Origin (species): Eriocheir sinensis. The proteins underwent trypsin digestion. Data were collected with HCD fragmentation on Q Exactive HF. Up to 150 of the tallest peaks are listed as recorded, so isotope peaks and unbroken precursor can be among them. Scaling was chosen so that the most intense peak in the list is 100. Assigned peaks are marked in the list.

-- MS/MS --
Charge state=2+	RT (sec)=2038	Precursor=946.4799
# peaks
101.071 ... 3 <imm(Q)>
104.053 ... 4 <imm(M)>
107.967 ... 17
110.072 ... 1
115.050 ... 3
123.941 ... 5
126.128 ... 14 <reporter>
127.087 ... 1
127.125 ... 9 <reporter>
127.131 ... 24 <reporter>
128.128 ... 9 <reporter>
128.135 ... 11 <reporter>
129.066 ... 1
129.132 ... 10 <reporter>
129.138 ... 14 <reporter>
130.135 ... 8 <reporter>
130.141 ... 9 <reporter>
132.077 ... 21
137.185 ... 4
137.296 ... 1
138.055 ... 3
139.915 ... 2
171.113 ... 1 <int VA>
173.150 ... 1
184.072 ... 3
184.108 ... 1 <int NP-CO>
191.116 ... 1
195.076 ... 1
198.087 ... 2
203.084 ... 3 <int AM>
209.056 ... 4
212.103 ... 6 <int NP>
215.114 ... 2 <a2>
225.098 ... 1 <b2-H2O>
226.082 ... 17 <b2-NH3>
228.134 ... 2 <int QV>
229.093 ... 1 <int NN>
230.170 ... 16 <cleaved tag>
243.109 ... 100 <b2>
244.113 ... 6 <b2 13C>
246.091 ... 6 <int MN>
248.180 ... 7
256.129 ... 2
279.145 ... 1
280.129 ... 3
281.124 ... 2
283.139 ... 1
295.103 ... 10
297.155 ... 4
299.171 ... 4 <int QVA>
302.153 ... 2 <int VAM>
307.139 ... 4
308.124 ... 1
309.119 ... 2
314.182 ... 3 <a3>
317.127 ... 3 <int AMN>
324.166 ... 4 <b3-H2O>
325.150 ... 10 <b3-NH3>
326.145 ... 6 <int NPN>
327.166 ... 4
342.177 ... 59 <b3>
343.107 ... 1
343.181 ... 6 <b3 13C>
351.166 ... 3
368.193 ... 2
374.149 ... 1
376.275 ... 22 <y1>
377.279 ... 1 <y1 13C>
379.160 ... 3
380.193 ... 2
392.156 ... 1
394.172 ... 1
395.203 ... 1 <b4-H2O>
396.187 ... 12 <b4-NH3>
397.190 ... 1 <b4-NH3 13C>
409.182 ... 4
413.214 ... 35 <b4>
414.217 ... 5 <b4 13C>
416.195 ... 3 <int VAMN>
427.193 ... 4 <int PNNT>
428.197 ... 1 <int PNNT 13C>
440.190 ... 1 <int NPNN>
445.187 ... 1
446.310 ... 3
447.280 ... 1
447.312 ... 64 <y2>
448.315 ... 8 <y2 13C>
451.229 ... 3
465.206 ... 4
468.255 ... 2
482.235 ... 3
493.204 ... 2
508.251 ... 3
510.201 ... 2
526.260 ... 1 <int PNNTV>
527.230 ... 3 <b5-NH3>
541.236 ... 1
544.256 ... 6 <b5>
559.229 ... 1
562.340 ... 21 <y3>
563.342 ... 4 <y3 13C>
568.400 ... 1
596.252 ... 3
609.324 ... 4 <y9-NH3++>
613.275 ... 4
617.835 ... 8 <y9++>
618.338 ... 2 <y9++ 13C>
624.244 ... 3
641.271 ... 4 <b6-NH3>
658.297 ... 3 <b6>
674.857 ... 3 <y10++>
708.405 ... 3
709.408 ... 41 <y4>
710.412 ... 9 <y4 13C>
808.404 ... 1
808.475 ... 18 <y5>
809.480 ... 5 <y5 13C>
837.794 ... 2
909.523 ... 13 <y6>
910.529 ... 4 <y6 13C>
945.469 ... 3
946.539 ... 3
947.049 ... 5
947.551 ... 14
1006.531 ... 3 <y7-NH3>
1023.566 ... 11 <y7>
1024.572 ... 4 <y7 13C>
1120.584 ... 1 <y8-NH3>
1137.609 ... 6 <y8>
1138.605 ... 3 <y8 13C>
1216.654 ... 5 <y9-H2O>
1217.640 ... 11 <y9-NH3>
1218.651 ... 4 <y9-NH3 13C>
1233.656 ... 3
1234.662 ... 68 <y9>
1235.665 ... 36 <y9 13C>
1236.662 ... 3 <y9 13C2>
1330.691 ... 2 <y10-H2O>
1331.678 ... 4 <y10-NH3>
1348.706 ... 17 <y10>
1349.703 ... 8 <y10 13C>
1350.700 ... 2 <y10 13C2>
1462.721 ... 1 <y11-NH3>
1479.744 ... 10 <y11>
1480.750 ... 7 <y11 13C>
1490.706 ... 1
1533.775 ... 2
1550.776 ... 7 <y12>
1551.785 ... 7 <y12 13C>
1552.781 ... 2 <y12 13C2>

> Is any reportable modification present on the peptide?
Yes. Mods: a TMT 6/10/11-plex tag on K15.

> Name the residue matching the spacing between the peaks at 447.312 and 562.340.
The spacing comes out at 115.028. That corresponds to aspartate (D), residue mass 115.027.

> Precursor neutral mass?
Taking the proton mass 1.00728 off the m/z and then multiplying by 2 gives 1890.945 Da.

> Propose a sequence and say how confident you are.
- NQVAMNPNNTVFDAK(+229.16), almost certain, 99%

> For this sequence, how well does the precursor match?
Against the calculated m/z of 946.4803, the error is -0.4 ppm.

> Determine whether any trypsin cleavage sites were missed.
None were missed.